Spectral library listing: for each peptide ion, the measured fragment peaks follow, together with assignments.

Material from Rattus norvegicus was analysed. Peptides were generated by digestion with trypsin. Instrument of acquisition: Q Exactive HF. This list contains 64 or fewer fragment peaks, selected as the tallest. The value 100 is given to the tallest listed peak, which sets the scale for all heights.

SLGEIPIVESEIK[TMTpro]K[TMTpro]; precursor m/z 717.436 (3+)
110.071 10
120.081 9
136.076 10
147.113 4
173.128 27 a2
183.149 18 int IP-CO
187.071 12 int GE
201.123 19 b2
211.144 15 int IP
230.170 9
233.180 3
243.134 3 int EI
258.145 15 b3
300.156 9 int LGE
305.215 8 intact tag
310.176 6
310.213 6 int PIV
323.225 10
359.193 9 a4
369.177 7 b4-H2O
387.188 24 b4
388.289 6
404.283 4
439.255 4 int PIVE
440.283 3
451.320 21 y1
472.277 5
507.274 8
538.352 3
548.373 6
604.325 3
646.383 4
655.330 3 int PIVESE
733.405 3
751.395 13
793.474 3
882.436 5
883.622 12 y2
927.467 5
996.707 9 y3
1011.478 15
1056.661 7
1124.563 4
1125.748 8 y4
1185.702 7
1200.717 7
1212.782 24 y5
1273.591 3
1280.761 4
1284.772 9
1302.719 4
1323.813 4 y6-H2O
1341.824 28 y6
1421.870 5
1440.893 43 y7
1476.889 3
1489.892 9
1494.907 47
1553.977 13 y8
1633.019 4 y9-H2O
1651.029 100 y9
1764.111 4 y10
2026.161 3
2149.253 6
Estimated probability: 0.99

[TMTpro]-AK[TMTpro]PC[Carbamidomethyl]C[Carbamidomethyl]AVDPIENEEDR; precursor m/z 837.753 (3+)
175.119 15 y1
229.093 2
230.170 5
233.180 2
272.172 2
290.146 4 y2
305.214 5 intact tag
323.225 2
376.251 6 b1
388.288 3
419.188 2 y3
642.357 6
647.417 2
648.417 5
651.429 4
653.434 3
654.435 3
662.273 8 y5
703.253 2 int PC[Carbamidomethyl]C[Carbamidomethyl]AVD
779.415 2
780.558 4 a2
791.315 4 y6
808.553 13 b2
878.483 2
904.399 2 y7
984.426 3 y8-NH3
1001.452 100 y8
1065.637 2 b4
1116.480 12 y9
1135.562 4
1197.672 3 a5
1209.583 3
1215.548 5 y10
1225.666 6 b5
1234.636 2
1240.652 2
1268.709 5 a6
1286.585 4 y11
1296.704 12 b6
1350.664 14
1353.675 15
1367.777 2 a7
1395.773 9 b7
1446.613 3 y12
1510.799 41 b8
1606.647 2 y13
1673.926 12
1703.698 20 y14
1720.934 3 b10
1849.975 2 b11
2136.000 5 y15
2189.968 3
2200.003 2
2206.035 2
2279.069 2
2281.078 3
2333.085 3
2336.101 8
2350.106 36
2354.119 48
2379.104 3
2384.116 2
2493.223 3
2510.240 69
Estimated probability: 0.99

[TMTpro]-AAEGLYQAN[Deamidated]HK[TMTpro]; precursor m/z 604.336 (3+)
110.071 37 imm(H)
136.076 64 imm(Y)
156.077 3
181.097 7
225.098 3 int N[Deamidated]H-CO
230.170 9
233.180 3
253.093 4 int N[Deamidated]H
292.129 9 int YQ
305.214 12 intact tag
323.225 4
348.256 3 a1
376.251 12 b1
388.288 11
428.241 3
442.749 5
447.288 12 b2
451.320 50 y1
576.331 20 b3
588.379 67 y2
632.348 3
633.352 75 b4
668.369 4
703.406 32 y3
718.441 23 a5
745.435 4
746.436 100 b5
756.432 3 y4-H2O
774.442 39 y4
881.504 8 a6
884.490 3
885.474 17 y5-NH3
902.501 12 y5
909.500 37 b6
926.526 3
1030.525 4
1037.559 12 b7
1063.478 3
1065.566 16 y6
1067.499 3
1108.596 5 b8
1200.546 3
1223.624 20 b9
1235.671 9 y8
1332.684 4 a10
1360.679 6 b10
1364.713 5 y9
1378.692 6
1435.751 7 y10
1472.697 5
1479.725 4
1483.735 3
1490.717 9
1495.741 5
1498.747 3
1499.752 8
1502.757 4
1581.828 3
1632.838 6
1637.853 16
1650.856 23
1654.871 50
1792.970 7
1810.995 34 parent
Estimated probability: 0.99